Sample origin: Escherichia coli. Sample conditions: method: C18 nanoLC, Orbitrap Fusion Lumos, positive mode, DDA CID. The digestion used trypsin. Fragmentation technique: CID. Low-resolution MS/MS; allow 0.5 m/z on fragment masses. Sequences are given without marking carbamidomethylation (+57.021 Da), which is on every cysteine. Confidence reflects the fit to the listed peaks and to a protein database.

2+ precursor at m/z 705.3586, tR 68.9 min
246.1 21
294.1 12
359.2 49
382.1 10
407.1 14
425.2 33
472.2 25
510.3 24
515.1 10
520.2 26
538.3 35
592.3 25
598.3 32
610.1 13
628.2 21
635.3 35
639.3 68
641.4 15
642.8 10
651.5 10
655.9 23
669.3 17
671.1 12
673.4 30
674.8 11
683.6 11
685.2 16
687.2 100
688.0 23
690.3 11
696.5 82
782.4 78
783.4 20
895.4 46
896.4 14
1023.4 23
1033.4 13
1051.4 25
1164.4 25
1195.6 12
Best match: VDGDQIM[Oxidation]YIIAR
Estimated probability: 99%
Modifications: oxidation on M7; Precursor mass error: +0.4 ppm; Matched intensity: 52%; Protein match: Phosphoglucosamine mutase (glmM, Q8X9L2); Protein positions: 257-268; Stretches of unproven order: G3-D4, A11-R12
Peak labels: y2 (246.1) | y3 (359.2) | y4 (472.2) | y5 (635.3) | y6 (782.4) | y7 (895.4) | y8 (1023.4) | y10 (1195.6) | y10(2+) (598.3) | y11(2+) (655.9) | b5 (515.1) | b6 (628.2) | b9 (1051.4) | b10 (1164.4) | b6-H2O (610.1) | b9-H2O (1033.4) | p-H2O(2+) (696.5) | y6+i (783.4) | y7+i (896.4)